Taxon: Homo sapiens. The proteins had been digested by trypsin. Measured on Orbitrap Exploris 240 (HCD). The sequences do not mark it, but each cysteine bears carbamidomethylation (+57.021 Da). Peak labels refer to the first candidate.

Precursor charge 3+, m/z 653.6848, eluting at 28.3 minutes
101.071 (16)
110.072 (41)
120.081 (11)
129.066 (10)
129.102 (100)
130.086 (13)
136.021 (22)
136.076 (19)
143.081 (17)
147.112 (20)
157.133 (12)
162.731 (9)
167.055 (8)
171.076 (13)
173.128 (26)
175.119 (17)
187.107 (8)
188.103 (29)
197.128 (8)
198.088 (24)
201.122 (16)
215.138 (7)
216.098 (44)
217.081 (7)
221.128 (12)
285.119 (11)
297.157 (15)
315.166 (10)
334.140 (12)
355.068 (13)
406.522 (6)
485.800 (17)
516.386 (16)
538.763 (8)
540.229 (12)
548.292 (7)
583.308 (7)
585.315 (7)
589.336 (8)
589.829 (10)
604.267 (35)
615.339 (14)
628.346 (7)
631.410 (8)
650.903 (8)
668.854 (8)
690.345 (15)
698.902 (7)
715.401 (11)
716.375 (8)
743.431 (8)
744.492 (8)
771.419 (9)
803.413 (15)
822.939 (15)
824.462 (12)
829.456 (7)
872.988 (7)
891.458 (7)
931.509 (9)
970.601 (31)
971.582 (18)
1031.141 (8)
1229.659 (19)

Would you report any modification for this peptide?
No reportable modification.

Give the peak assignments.
147.112 [y1]; 516.386 [y4]; 631.410 [y5]; 744.492 [y6]; 970.601 [y8]; 485.800 [y8 2+]; 1229.659 [y11]; 615.339 [y11 2+]; 715.401 [y13 2+]; 822.939 [y15 2+]; 216.098 [b2]; 315.166 [b3]; 129.102 [y1-H2O]; 130.086 [y1-NH3]; 198.088 [b2-H2O]; 297.157 [b3-H2O]; 188.103 [a2]; 583.308 [internal-PEIDK]; 101.071 [Imm-Q]

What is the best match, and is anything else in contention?
NTVSQSISGDPEIDKKIK
Reliability: secure, 99%

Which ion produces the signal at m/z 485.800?
m/z 485.800 is labelled y8 2+, which refers to the last 8 residues (PEIDKKIK), charge 2+.